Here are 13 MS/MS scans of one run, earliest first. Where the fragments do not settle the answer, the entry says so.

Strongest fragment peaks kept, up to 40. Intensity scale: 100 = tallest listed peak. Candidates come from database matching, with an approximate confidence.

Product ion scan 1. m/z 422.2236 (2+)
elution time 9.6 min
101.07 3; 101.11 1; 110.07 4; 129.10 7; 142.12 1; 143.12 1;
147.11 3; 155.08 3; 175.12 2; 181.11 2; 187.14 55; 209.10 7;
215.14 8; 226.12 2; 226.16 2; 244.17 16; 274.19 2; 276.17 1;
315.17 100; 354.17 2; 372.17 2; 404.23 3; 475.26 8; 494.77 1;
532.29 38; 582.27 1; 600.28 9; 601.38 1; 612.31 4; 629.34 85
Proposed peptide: HAYLDPK, probable, 90%
Mods: none; Theoretical neutral mass: 842.4287 Da; Precursor error: +4.7 ppm; Intensity explained: 15%; Bonds covered: 4 of 6
Marked peaks:
101.11 → imm(K)
110.07 → imm(H)
129.10 → y1-H2O
147.11 → y1
181.11 → a2
209.10 → b2
226.16 → y2-H2O
244.17 → y2
372.17 → b3
582.27 → b5-H2O
600.28 → b5
Another precursor seems to contribute: TIPGAQTR, 2+, precursor 422.24. Ions: y1 175.12, b2 215.14, y2 276.17, y3 404.23, y4 475.26, y5 532.29, y6 629.34

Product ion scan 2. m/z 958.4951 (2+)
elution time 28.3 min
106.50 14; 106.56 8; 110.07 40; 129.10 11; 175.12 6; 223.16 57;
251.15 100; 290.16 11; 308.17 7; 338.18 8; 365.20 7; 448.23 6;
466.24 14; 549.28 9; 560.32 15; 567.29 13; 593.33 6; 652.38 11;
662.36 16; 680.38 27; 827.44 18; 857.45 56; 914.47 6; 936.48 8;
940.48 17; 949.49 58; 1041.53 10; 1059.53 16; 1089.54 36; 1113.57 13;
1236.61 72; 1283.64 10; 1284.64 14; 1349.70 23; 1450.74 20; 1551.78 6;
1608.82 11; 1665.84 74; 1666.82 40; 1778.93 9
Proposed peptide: HLGGTTIFMTPAESQLGR, confident, 99%
Mods: none; Theoretical neutral mass: 1914.9622 Da; Precursor error: +7.0 ppm; Intensity explained: 85%; Bonds covered: 11 of 17
Marked peaks:
110.07 → imm(H)
175.12 → y1
223.16 → a2
251.15 → b2
290.16 → b3-H2O
308.17 → b3
365.20 → b4
448.23 → b5-H2O
466.24 → b5
549.28 → b6-H2O
560.32 → y5
567.29 → b6
652.38 → a7
662.36 → b7-H2O
680.38 → b7
827.44 → b8
857.45 → y8
940.48 → b9-H2O
949.49 → precursor-H2O++
1041.53 → b10-H2O
1059.53 → b10
1089.54 → y10
1236.61 → y11
1349.70 → y12
1450.74 → y13
1551.78 → y14
1608.82 → y15
1665.84 → y16
1778.93 → y17

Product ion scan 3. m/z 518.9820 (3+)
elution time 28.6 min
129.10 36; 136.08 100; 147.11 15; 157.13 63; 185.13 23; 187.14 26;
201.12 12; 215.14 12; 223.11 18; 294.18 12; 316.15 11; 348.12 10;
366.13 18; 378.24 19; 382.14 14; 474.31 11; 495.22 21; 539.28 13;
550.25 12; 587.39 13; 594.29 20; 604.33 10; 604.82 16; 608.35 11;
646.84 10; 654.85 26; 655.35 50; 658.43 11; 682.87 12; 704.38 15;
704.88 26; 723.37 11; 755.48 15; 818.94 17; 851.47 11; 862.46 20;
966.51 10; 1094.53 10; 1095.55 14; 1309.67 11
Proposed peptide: KIASLEGTPALSVLR, probable, 90%
Mods: none; Theoretical neutral mass: 1553.9141 Da; Precursor error: +6.5 ppm; Intensity explained: 9%; Bonds covered: 4 of 14
Marked peaks:
378.24 → y7++
474.31 → y4
587.39 → y5
658.43 → y6
755.48 → y7

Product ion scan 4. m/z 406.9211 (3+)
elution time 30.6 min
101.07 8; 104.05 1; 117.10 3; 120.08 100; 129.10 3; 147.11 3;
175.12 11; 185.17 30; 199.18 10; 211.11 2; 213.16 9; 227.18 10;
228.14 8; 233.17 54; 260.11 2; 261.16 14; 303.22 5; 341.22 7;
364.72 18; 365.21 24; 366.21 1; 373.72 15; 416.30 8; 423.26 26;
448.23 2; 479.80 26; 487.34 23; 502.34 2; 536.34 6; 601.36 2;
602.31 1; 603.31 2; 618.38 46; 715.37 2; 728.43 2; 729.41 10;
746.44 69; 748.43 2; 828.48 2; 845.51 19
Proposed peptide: FLLVQMAIKR, confident, 99%
Mods: none; Theoretical neutral mass: 1217.7318 Da; Precursor error: +7.9 ppm; Intensity explained: 93%; Bonds covered: 9 of 9
Marked peaks:
101.07 → imm(Q)
104.05 → imm(M)
120.08 → imm(F)
175.12 → y1
185.17 → int LV-CO
199.18 → int LL-CO
213.16 → int LV
227.18 → int LL
228.14 → int VQ
233.17 → a2
260.11 → int QM
261.16 → b2
303.22 → y2
341.22 → int LVQ
365.21 → y6-NH3++
373.72 → y6++
416.30 → y3
423.26 → y7++
479.80 → y8++
487.34 → y4
536.34 → y9++
601.36 → y5-NH3
618.38 → y5
729.41 → y6-NH3
746.44 → y6
828.48 → y7-NH3
845.51 → y7

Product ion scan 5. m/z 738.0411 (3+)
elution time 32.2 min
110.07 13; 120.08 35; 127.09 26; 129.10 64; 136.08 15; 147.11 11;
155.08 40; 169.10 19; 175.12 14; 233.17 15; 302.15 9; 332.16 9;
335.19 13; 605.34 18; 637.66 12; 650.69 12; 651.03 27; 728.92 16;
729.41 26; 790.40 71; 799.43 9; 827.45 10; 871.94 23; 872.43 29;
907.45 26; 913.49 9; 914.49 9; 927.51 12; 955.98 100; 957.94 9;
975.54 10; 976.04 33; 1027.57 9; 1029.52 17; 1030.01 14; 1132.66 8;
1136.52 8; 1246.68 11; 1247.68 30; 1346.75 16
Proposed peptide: GPFPAYPASTFAERDLGPYR, probable, 90%
Mods: none; Theoretical neutral mass: 2211.0749 Da; Precursor error: +12.0 ppm; Intensity explained: 54%; Bonds covered: 7 of 19
Marked peaks:
120.08 → imm(F)
127.09 → a2
136.08 → imm(Y)
155.08 → b2
169.10 → int PA
175.12 → y1
302.15 → b3
332.16 → int PAY
605.34 → y5
637.66 → y17+++
790.40 → y14++
871.94 → y15++
872.43 → y15++ isotope
907.45 → y16++
955.98 → y17++
1029.52 → y18++

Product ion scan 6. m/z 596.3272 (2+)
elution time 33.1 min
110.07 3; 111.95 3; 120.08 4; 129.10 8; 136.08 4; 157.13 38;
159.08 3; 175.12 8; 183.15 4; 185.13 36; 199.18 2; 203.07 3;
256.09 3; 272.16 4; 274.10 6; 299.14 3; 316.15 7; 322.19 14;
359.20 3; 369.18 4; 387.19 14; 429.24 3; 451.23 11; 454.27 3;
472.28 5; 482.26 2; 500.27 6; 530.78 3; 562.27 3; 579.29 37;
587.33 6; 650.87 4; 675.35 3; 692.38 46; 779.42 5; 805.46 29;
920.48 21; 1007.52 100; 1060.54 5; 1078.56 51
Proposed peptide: IASDLLQEFR, confident, 99%
Mods: none; Theoretical neutral mass: 1190.6295 Da; Precursor error: +8.6 ppm; Intensity explained: 91%; Bonds covered: 9 of 9
Marked peaks:
120.08 → imm(F)
157.13 → a2
159.08 → int AS
175.12 → y1
185.13 → b2
203.07 → int SD
256.09 → int ASD-H2O
272.16 → b3
274.10 → int ASD
316.15 → int SDL
322.19 → y2
359.20 → a4
369.18 → b4-H2O
387.19 → b4
429.24 → int SDLL
451.23 → y3
472.28 → a5
482.26 → b5-H2O
500.27 → b5
530.78 → y9-H2O++
579.29 → y4
675.35 → y5-NH3
692.38 → y5
805.46 → y6
920.48 → y7
1007.52 → y8
1060.54 → y9-H2O
1078.56 → y9

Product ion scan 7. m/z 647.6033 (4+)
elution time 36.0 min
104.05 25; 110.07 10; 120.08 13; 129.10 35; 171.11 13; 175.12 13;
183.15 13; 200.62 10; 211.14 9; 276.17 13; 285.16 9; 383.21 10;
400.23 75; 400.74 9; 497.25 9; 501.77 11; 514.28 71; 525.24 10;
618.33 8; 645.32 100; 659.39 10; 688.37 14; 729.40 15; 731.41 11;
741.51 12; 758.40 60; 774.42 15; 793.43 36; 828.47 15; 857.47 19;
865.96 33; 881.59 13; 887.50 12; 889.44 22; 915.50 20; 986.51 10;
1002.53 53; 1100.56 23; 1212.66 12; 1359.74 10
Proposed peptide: IGNFKVDLDPIFKNEVIMNPQR, confident, 99%
Mods: none; Theoretical neutral mass: 2586.3628 Da; Precursor error: +8.2 ppm; Intensity explained: 84%; Bonds covered: 16 of 21
Marked peaks:
104.05 → imm(M)
120.08 → imm(F)
171.11 → b2
175.12 → y1
183.15 → int PI-CO
200.62 → y3++
211.14 → int PI
276.17 → int FK
285.16 → b3
383.21 → y3-NH3
400.23 → y3
497.25 → y4-NH3
501.77 → b9++
514.28 → y4
645.32 → y5
659.39 → b6
688.37 → y11++
729.40 → int PIFKNE
758.40 → y6
774.42 → b7
793.43 → y13++
857.47 → y7
865.96 → b15++
887.50 → b8
915.50 → b16++
986.51 → y8
1002.53 → b9
1100.56 → y9
1212.66 → b11
1359.74 → b12

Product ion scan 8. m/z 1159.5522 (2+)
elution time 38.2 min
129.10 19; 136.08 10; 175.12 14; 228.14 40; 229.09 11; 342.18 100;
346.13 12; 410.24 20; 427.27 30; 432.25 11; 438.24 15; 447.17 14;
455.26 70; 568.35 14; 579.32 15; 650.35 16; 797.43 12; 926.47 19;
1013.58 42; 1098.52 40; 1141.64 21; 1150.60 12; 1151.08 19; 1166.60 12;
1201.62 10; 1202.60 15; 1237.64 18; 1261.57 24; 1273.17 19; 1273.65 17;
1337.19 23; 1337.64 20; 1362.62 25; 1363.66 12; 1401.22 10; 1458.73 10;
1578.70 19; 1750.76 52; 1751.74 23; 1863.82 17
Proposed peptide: INNLIGDSETYGDEFAFEGVK, confident, 99%
Mods: none; Theoretical neutral mass: 2317.0750 Da; Precursor error: +6.4 ppm; Intensity explained: 62%; Bonds covered: 13 of 20
Marked peaks:
129.10 → y1-H2O
136.08 → imm(Y)
228.14 → b2
229.09 → int NN
342.18 → b3
427.27 → a4
432.25 → y4
438.24 → b4-NH3
455.26 → b4
568.35 → b5
579.32 → y5
650.35 → y6
797.43 → y7
926.47 → y8
1098.52 → y10
1261.57 → y11
1362.62 → y12
1578.70 → y14
1750.76 → y16
1863.82 → y17

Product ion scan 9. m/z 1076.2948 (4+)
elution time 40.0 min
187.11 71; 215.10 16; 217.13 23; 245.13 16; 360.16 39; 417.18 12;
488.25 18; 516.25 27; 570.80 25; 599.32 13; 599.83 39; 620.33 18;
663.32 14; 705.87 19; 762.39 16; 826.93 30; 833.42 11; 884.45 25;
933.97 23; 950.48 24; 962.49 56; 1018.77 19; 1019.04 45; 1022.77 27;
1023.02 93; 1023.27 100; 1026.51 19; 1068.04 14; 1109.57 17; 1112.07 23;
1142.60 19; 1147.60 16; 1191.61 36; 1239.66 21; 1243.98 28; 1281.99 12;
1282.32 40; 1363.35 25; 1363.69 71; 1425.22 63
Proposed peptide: DVPFDGVFVAIGHVPNSEQAADLGVDLEPDGSIKVDRHMR, probable, 90%
Mods: none; Theoretical neutral mass: 4301.1175 Da; Precursor error: +7.6 ppm; Intensity explained: 86%; Bonds covered: 16 of 39
Marked peaks:
187.11 → a2
215.10 → b2
217.13 → int PF-CO
245.13 → int PF
360.16 → int PFD
417.18 → int PFDG
516.25 → int PFDGV
599.32 → y4
599.83 → y10++
663.32 → int PFDGVF
705.87 → y12++
826.93 → y14++
884.45 → y15++
933.97 → y16++
950.48 → y26+++
962.49 → y17++
1019.04 → y18++
1022.77 → y38++++
1023.02 → y38++++ isotope
1023.27 → y38++++ 2nd isotope
1068.04 → y19-NH3++
1109.57 → y31+++
1112.07 → y20++
1142.60 → y32+++
1147.60 → y21++
1191.61 → y33+++
1281.99 → y36+++
1282.32 → y36+++ isotope
1363.35 → y38+++
1363.69 → y38+++ isotope
1425.22 → y26++

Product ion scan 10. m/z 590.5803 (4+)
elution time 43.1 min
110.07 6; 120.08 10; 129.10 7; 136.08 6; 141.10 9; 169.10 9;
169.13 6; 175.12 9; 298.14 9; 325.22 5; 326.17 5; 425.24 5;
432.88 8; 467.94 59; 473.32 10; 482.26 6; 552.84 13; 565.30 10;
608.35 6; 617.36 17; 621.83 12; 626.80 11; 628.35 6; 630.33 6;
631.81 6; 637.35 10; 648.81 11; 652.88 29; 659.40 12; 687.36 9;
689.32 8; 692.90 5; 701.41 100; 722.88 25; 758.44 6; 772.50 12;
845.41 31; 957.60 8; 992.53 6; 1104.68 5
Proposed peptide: VGPVEFTDIPAEFGKLWAVRK, probable, 90%
Mods: none; Theoretical neutral mass: 2358.2736 Da; Precursor error: +7.8 ppm; Intensity explained: 68%; Bonds covered: 9 of 20
Marked peaks:
120.08 → imm(F)
129.10 → a2
141.10 → int PA-CO
169.10 → int PA
298.14 → int PAE
326.17 → int PVE
467.94 → y12+++
473.32 → y4
482.26 → b5
552.84 → y9++
608.35 → y10-H2O++
617.36 → y10++
630.33 → int PAEFGK
652.88 → y11++
659.40 → y5
689.32 → int PVEFTD
701.41 → y12++
845.41 → b8
957.60 → y8
1104.68 → y9

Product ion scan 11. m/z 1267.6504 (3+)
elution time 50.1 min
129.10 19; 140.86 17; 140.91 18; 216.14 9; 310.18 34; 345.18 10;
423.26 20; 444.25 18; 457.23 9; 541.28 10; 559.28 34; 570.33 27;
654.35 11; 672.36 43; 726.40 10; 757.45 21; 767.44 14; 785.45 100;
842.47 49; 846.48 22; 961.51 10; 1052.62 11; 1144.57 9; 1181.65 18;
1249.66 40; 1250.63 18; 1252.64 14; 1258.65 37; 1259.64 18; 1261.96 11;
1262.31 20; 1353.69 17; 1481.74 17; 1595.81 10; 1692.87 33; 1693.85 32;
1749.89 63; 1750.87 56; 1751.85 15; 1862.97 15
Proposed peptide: DALAGLANLGYGEEEASHVLKDVLHGEPDLDVGGALR, possible, 50%
Marked peaks:
1261.96 → precursor-NH3+++
1481.74 → y28++
Another precursor seems to contribute: SKEVDLLGPLETGAYDYLFIYK, 2+, precursor 1267.66. Ions: b2 216.14, y2 310.18, b3 345.18, y3 423.26, b4 444.25, b5 559.28, y4 570.33, b6 672.36, b7 785.45, y6 846.48, y7 961.51, b11 1181.65, y13 1595.81, y16 1862.97

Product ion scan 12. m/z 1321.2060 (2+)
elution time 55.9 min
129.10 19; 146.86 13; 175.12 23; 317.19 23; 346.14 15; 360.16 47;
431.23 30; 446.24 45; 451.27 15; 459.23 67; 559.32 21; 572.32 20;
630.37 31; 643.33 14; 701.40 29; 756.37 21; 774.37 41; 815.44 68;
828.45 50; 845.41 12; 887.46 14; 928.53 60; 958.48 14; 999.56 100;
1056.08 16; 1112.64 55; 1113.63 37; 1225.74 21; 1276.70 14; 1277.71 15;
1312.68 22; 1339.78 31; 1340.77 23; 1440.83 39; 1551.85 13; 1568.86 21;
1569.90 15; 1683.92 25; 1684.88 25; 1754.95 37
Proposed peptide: IMDVISDIADQTNLLALNAAIEAAR, confident, 99%
Mods: none; Theoretical neutral mass: 2640.3793 Da; Precursor error: +6.9 ppm; Intensity explained: 78%; Bonds covered: 20 of 24
Marked peaks:
175.12 → y1
317.19 → y3
346.14 → int MDV
360.16 → b3
431.23 → a4
446.24 → y4
459.23 → b4
559.32 → y5
572.32 → b5
630.37 → y6
701.40 → y7
756.37 → b7-H2O
774.37 → b7
815.44 → y8
887.46 → b8
928.53 → y9
958.48 → b9
999.56 → y10
1112.64 → y11
1225.74 → y12
1312.68 → precursor-NH3++
1339.78 → y13
1440.83 → y14
1551.85 → y15-NH3
1568.86 → y15
1683.92 → y16
1754.95 → y17

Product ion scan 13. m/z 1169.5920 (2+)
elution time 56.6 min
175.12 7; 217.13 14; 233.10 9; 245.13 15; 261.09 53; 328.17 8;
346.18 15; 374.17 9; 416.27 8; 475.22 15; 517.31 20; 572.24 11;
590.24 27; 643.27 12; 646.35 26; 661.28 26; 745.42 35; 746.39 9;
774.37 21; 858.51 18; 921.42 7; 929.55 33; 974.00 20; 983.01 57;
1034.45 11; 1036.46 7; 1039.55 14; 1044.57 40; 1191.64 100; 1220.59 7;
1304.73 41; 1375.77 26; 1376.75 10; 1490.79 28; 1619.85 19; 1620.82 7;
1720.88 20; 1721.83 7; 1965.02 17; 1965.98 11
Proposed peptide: MEIPFTEDAIFDAIVETLQR, confident, 99%
Mods: none; Theoretical neutral mass: 2337.1562 Da; Precursor error: +5.6 ppm; Intensity explained: 86%; Bonds covered: 16 of 19
Marked peaks:
175.12 → y1
217.13 → int PF-CO
233.10 → a2
245.13 → int PF
261.09 → b2
346.18 → a3
374.17 → b3
416.27 → y3
475.22 → int PFTE
517.31 → y4
590.24 → int PFTED
646.35 → y5
661.28 → int PFTEDA
745.42 → y6
858.51 → y7
929.55 → y8
974.00 → y17-H2O++
983.01 → y17++
1034.45 → b9
1039.55 → y18++
1044.57 → y9
1191.64 → y10
1304.73 → y11
1375.77 → y12
1490.79 → y13
1619.85 → y14
1720.88 → y15
1965.02 → y17

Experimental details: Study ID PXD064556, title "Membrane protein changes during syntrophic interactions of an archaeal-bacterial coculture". Organisms in this study: Nitratidesulfovibrio vulgaris str. Hildenborough and Methanococcus maripaludis S2. Proteins were subjected to digestion with trypsin. The fragmentation method was HCD, and the measurements were made on Orbitrap Exploris 480.